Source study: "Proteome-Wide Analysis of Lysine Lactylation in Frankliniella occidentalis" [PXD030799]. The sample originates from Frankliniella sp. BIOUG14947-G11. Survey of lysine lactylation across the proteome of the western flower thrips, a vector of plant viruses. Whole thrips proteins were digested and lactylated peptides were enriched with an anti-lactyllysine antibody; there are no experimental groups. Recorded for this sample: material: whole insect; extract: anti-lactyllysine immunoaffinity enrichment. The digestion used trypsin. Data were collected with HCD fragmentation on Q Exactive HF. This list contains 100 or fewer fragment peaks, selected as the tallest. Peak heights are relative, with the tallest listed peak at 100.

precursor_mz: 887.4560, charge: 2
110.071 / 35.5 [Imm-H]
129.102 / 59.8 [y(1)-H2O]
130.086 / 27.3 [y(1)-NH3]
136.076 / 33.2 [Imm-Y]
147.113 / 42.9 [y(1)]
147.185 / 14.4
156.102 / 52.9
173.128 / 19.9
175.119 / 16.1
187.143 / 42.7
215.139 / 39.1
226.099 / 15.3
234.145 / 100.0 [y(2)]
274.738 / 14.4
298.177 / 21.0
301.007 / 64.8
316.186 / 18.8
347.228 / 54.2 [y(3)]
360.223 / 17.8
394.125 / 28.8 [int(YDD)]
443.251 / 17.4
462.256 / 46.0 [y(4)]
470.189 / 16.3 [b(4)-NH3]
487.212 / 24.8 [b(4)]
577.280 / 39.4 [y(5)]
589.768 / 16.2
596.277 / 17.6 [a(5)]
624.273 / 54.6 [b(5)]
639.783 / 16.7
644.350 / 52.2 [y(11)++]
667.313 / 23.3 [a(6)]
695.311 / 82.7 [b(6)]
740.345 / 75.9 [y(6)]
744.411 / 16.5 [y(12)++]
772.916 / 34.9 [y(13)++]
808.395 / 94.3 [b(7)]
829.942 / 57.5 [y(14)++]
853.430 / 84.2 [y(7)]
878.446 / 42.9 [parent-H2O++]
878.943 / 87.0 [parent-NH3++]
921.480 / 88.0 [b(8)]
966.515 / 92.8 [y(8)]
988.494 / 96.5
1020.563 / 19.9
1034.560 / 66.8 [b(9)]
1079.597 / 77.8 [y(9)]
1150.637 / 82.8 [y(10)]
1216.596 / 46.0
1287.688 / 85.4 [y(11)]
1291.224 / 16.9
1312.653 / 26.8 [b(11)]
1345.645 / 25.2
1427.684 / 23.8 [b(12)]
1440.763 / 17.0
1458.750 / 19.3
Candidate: DNGK[+72.0211]HALIIYDDLSK
Probability: 0.90
Backbone bonds with an ion: 14 of 14; Precursor neutral mass: 1772.897 Da; Residues whose order the peaks leave open: none